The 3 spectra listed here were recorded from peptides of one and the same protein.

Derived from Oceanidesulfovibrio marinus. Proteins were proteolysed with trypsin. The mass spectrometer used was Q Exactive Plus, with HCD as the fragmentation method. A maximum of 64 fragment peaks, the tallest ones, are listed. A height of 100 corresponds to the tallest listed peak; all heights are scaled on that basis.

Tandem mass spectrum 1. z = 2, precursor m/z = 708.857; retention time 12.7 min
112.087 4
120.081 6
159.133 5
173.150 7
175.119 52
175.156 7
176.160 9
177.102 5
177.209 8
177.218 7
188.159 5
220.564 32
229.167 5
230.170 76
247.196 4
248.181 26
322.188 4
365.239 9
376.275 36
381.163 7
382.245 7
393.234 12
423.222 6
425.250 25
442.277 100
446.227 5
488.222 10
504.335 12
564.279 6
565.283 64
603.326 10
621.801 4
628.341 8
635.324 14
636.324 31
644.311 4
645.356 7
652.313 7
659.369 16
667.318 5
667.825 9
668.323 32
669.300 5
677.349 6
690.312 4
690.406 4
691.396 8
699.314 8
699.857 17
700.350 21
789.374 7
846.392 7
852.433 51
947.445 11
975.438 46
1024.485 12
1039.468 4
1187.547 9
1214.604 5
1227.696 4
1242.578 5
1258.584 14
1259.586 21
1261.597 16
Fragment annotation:
- y1 +R, 175.12
- y4 +PGL, 442.28
- y6 +GE, 628.34
- y8 +SH, 852.43
- y10 +GD, 1024.49
- b1 +[+229.1629]-Y, 393.23
- b3 +GD, 565.28
- b4 +S, 652.31
- b5 +H, 789.37
- b6 +G, 846.39
- b7 +E, 975.44
- b7++, 488.22
- b10++ +PGL, 621.80
- y4-NH3, 425.25
- a1, 365.24
- a7, 947.45
- p-H2O++, 699.86
- p-NH3++, 700.35
- R-NH3 immonium, 112.09
- cleaved tag, 230.17
First choice: [+229.1629]-YGDSHGEPGLR
ID confidence: confident, 99%

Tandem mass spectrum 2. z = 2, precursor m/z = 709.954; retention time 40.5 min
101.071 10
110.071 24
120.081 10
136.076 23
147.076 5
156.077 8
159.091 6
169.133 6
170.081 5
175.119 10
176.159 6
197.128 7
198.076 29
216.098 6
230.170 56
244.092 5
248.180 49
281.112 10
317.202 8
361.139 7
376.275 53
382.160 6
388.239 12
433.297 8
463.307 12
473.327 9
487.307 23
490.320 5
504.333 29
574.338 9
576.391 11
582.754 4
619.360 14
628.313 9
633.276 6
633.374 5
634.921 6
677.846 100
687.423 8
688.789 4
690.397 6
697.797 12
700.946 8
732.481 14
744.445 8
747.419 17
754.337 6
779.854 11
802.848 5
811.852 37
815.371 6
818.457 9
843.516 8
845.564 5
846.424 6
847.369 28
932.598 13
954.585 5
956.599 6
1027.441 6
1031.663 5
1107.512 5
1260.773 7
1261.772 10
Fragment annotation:
- y1 +K[+229.1629], 376.28
- y2 +S, 463.31
- y3 +L, 576.39
- y5 +GV, 732.48
- y6 +L, 845.56
- y7 +S, 932.60
- y8 +V, 1031.66
- b1 +[+229.1629]-S, 317.20
- b2 +A, 388.24
- b3 +V, 487.31
- b4 +S, 574.34
- b5 +L, 687.42
- b6 +G, 744.45
- b7 +V, 843.52
- b8 +L, 956.60
- p-H2O++, 700.95
- cleaved tag, 230.17
First choice: [+229.1629]-SAVSLGVLSK[+229.1629]
ID confidence: confident, 99%
Further peaks fit a co-eluting peptide: [+229.1629]-DDM[+15.9949]WAYHTELDALSQAGADQK[+229.1629], 4+, precursor 710.60. Ions: y2 504.33, y3 619.36, y4 690.40, y5 747.42, y6 818.46, b6 1027.44

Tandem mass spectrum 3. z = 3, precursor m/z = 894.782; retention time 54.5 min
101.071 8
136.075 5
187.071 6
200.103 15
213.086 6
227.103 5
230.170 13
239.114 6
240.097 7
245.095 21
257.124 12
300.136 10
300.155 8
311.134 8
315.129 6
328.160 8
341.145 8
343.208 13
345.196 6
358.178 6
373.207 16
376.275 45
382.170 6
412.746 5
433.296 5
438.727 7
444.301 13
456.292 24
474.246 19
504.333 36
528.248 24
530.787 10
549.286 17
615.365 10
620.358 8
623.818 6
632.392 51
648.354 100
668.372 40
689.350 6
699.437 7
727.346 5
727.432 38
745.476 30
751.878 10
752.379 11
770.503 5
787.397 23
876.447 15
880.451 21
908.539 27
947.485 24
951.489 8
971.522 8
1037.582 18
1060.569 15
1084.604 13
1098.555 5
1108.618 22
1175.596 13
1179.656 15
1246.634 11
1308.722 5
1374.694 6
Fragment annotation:
- y3 +PAR, 343.21
- y4 +L, 456.29
- y6 +PD, 668.37
- y8 +PD, 880.45
- y9 +A, 951.49
- y10 +F, 1098.56
- b2 +[+229.1629]-LT, 444.30
- b4 +PW, 727.43
- b6 +PM[+15.9949], 971.52
- b7 +L, 1084.60
- a4, 699.44
- cleaved tag, 230.17
First choice: [+229.1629]-LTPWPM[+15.9949]LPENC[+57.0215]FAPDPDLPAR
ID confidence: confident, 99%
Further peaks fit a co-eluting peptide: [+229.1629]-DGFVPMALDAQQAAEYIQQK[+229.1629], 3+, precursor 894.47. Ions: y1 376.28, y2 504.33, b3 549.29, y3 632.39, b4 648.35, y4 745.48, b6 876.45, y5 908.54, b7 947.49, y6 1037.58, b8 1060.57, y7 1108.62, b9 1175.60, y8 1179.66, b10 1246.63, b11 1374.69

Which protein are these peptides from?
Pyridoxal phosphate-dependent aminotransferase (DQK91_08475, A0A6P1ZIV0).

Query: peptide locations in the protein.
YGDSHGEPGLR (54-64), LTPWPMLPENCFAPDPDLPAR (124-144), SAVSLGVLSK (211-220).

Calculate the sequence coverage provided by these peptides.
Coverage by residue: 42 of 381 (11%).